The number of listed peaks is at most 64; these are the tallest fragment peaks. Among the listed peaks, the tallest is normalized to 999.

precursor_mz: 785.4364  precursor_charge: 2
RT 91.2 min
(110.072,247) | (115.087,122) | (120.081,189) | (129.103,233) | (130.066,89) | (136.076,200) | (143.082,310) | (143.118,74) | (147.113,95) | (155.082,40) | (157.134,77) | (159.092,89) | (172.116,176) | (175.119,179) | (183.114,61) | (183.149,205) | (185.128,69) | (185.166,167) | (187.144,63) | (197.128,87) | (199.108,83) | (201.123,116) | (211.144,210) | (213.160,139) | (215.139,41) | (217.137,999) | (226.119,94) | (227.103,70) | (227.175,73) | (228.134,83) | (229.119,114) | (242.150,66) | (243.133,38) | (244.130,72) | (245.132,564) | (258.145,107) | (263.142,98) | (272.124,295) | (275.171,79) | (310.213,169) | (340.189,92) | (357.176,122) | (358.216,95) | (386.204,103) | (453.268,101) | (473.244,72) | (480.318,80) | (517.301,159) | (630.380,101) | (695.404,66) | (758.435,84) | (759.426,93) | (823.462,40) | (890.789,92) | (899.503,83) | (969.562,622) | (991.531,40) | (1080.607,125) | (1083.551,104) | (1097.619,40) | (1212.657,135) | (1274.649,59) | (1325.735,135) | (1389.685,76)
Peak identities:
147.11 → y1 +K
275.17 → y2 +Q
517.30 → y4 +LE
630.38 → y5 +I
759.43 → y6 +E
969.56 → y8 +PL
1097.62 → y9 +Q
1212.66 → y10 +N(deam)
1325.74 → y11 +L
245.13 → b2 +MI
358.22 → b3 +L
473.24 → b4 +N(deam)
129.10 → y1-H2O
258.15 → y2-NH3
386.20 → y3-H2O
217.14 → a2
340.19 → internal PLE
357.18 → internal LN(deam)Q
453.27 → internal PLEI
Likeliest peptide: MILN(deam)QPLEILEQK [90%]
Formula: C70H120N16O22S
Share of listed intensity explained: 44%
Bond coverage: 9 of 12
Source protein: Small ribosomal subunit protein uS9 (rpsI, Q1DAU4)
Position in protein: 49-61
Protein's organism: Myxococcus xanthus
Order not fixed by the main ion series: M1-I2, P6-L7, L10-E11

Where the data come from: Sample source (organism): Myxococcus xanthus DK 1622. The sample: strain: DK1622 derivative. The protease here was trypsin. Run on Q Exactive.